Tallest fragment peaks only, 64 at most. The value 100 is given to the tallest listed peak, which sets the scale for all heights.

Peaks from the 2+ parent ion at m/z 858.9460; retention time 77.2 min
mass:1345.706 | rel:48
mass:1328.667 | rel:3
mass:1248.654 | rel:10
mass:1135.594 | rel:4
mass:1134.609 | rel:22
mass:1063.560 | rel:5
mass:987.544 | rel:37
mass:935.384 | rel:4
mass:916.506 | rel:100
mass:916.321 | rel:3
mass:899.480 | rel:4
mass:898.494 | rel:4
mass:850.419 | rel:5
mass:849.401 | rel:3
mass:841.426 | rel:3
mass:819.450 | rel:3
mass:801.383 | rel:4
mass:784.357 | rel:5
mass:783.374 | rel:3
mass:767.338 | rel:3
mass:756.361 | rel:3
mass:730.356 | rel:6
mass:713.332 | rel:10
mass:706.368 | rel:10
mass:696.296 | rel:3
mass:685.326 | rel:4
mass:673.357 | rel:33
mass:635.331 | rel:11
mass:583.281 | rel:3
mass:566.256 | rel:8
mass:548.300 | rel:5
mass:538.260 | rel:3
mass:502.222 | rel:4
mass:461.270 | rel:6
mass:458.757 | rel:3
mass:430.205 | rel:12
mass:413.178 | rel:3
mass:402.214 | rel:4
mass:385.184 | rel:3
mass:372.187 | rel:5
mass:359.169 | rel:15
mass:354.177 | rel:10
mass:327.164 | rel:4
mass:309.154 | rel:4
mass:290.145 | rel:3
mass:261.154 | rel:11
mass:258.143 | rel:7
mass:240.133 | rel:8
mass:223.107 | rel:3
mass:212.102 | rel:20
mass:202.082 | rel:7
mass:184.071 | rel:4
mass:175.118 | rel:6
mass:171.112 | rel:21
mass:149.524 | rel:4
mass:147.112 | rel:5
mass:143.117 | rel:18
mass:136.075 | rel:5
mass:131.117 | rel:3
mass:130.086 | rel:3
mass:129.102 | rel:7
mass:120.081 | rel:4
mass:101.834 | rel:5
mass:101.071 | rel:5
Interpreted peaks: 147.11 y1, 261.15 y2, 461.27 y4, 548.30 y5, 635.33 y6, 706.37 y7, 819.45 y8, 916.51 y9, 458.76 y9++, 987.54 y10, 1134.61 y11, 1248.65 y12, 1345.71 y13, 673.36 y13++, 171.11 b2, 258.14 b3, 372.19 b4, 583.28 b6, 730.36 b7, 801.38 b8, 129.10 y1-H2O, 130.09 y1-NH3, 898.49 y9-H2O, 899.48 y9-NH3, 1328.67 y13-NH3, 240.13 b3-H2O, 354.18 b4-H2O, 566.26 b6-NH3, 783.37 b8-H2O, 784.36 b8-NH3, 143.12 a2, 184.07 internal SN-H2O, 202.08 internal SN, 212.10 internal NP, 359.17 internal PNF, 413.18 internal SNPN, 430.21 internal PNFA, 120.08 imm(F)
Top hit: GLSNPNFAPLASSSLNK (confidence 0.99)
Mods: none
Monoisotopic mass: 1715.8842 Da
From protein: Uncharacterized protein (AXG93_2727s1260, A0A176VBY7)
Location: 39-55
Organism: Marchantia polymorpha
Measured neutral mass: 1715.877 Da
Stretches of unproven order: G1-L2, S14-L15

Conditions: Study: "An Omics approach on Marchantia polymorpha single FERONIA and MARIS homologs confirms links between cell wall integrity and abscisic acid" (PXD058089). The sample originates from Marchantia polymorpha. Sample details: run type: fraction series; material: thallus with rhizoids; pooled conditions: Tak-1, Tak-2, Mpfer-1, Mpmri-1; extract: strong cation exchange fractionation; fraction: SCX fraction 6. Enzymatic digestion was performed using trypsin. The instrument was Q Exactive Plus, and the fragmentation method was HCD.